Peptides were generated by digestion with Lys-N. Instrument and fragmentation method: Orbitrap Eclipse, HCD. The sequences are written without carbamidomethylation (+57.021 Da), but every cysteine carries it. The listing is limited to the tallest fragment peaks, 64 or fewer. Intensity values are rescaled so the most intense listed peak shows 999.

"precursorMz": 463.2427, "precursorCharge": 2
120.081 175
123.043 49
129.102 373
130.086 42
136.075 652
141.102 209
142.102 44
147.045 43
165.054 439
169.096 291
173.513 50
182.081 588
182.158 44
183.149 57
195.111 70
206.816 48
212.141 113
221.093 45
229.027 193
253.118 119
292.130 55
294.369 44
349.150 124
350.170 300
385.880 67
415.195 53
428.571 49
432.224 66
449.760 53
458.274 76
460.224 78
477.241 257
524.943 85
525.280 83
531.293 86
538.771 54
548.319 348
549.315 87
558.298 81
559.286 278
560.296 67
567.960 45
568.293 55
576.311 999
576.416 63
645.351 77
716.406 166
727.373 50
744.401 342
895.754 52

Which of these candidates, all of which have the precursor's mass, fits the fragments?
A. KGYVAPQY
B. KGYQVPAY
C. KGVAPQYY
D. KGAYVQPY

KGYQVPAY, option B. Matching the b and y ions to the spectrum gives 2 for A, 6 for B, 2 for C and 2 for D.

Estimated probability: 0.99
Fragment ions:
182.081,y1
253.118,y2
350.170,y3
477.241,b4
576.311,b5
744.401,b7
169.096,b2-NH3
558.298,b5-H2O
559.286,b5-NH3
727.373,b7-NH3
548.319,a5
716.406,a7
221.093,GY internal
292.130,YQ internal
349.150,GYQ internal
136.075,Imm-Y